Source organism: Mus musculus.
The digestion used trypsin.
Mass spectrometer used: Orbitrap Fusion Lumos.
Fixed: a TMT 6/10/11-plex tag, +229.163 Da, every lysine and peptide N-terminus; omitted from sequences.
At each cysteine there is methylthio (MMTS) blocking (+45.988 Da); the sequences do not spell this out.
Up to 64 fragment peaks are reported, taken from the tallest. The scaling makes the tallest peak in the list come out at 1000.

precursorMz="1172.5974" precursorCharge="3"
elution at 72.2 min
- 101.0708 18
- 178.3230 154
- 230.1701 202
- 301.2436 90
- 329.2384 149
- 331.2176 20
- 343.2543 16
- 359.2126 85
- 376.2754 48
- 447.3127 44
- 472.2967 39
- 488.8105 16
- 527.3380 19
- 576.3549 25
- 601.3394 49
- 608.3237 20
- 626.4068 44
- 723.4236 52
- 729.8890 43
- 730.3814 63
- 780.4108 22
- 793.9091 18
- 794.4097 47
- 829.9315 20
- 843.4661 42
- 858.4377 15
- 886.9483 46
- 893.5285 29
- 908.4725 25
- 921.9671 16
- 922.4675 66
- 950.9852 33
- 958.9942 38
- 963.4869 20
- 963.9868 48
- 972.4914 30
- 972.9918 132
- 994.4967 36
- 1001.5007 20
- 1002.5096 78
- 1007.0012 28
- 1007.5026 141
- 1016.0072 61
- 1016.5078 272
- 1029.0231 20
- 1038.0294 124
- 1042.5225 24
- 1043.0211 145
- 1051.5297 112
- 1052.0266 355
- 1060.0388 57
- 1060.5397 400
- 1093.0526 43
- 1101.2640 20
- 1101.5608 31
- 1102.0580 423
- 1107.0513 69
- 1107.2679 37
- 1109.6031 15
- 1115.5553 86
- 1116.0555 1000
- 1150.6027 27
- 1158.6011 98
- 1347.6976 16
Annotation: imm Q = 101.0708, tag ion = 230.1701, a1 = 331.2176, b1 = 359.2126, y1 = 376.2754, b2 = 472.2967, b3 = 601.3394, b8^2+ = 608.3237, b4 = 730.3814, b11^2+ = 793.9091, b5 = 843.4661, b15^2+ = 921.9671, b16-H2O^2+ = 963.4869, b16-NH3^2+ = 963.9868, b16^2+ = 972.4914, b17-H3PO4^2+ = 1007.0012, b18-H3PO4^2+ = 1042.5225
Candidates, best first:
* ELEEISERLEEAGGATS[+79.9663]AQVEMNKK - low, 60%
* ELEEISERLEEAGGAT[+79.9663]SAQVEMNKK - very low, 30%
Protein: Myosin-8 (Myh8, P13542); Position in protein: 1145-1169; Taxon: Mus musculus